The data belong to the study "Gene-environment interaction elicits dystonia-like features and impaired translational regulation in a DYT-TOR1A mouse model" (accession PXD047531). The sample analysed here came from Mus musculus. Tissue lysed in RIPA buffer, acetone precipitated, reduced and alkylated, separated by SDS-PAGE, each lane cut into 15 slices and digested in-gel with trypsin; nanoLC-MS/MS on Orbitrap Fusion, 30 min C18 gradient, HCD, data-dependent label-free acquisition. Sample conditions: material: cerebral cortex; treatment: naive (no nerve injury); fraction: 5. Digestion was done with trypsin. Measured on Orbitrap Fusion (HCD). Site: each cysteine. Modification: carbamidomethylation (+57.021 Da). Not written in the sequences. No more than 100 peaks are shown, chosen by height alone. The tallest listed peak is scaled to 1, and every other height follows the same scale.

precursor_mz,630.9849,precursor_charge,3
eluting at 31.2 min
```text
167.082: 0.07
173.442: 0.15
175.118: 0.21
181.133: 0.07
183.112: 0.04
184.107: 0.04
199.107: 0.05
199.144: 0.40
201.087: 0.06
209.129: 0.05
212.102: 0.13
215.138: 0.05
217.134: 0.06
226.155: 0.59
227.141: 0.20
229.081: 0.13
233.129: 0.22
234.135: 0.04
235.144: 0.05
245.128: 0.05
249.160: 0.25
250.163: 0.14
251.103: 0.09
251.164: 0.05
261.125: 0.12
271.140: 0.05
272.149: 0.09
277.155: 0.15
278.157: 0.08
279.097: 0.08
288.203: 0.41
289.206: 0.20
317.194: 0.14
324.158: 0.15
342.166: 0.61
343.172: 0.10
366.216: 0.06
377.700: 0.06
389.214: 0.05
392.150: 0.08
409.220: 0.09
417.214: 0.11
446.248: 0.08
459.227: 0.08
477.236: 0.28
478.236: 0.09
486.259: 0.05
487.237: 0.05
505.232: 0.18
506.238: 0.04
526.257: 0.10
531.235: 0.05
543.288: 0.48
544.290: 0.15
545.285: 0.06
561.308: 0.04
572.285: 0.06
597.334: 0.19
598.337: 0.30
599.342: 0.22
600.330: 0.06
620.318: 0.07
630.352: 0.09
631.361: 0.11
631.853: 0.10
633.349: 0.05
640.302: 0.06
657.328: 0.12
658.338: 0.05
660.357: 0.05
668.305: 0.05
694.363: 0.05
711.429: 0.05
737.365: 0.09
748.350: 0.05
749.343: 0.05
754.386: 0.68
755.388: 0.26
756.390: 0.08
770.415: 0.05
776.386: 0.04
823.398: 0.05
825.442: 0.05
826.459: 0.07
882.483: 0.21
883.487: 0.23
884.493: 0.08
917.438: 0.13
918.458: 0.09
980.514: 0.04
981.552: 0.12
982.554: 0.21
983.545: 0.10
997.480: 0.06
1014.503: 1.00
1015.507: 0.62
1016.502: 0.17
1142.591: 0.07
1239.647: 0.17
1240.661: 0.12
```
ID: [+26.0157]-LSDYFPKPYPNPEAAR
ID confidence: 90%
Could also be: none
Monoisotopic mass: 1889.9312 Da | Error: +0.9 ppm | Intensity explained: 61% | Protein: Cytochrome c1, heme protein, mitochondrial (Cyc1, Q9D0M3) | Protein positions: 171-186 | Protein's organism: Mus musculus | Order not shown by the fragments: L1-S2, P12-E13
Annotated peaks:
175.118 → y1
184.107 → internal PN-28
199.144 → a2
201.087 → internal EA
209.129 → b2-18
212.102 → internal PN
217.134 → internal FP-28
226.155 → internal PK
227.141 → b2
233.129 → internal PY-28
234.135 → internal PY-28 iso1
245.128 → internal FP
251.103 → internal DY-28
261.125 → internal PY
272.149 → y5^2
279.097 → internal DY
317.194 → y3
324.158 → b3-18
342.166 → b3
343.172 → b3 iso1
377.700 → y7^2
459.227 → y8^2
477.236 → a4
478.236 → a4 iso1
505.232 → b4
506.238 → b4 iso1
526.257 → y5-17
543.288 → y5
544.290 → y5 iso1
620.318 → y11^2
640.302 → y6-17
657.328 → y6
737.365 → y7-17
749.343 → b6
754.386 → y7
755.388 → y7 iso1
756.390 → y7 iso2
823.398 → b14^2
917.438 → y8
997.480 → y9-17
1014.503 → y9
1015.507 → y9 iso1
1016.502 → y9 iso2
1142.591 → y10
1239.647 → y11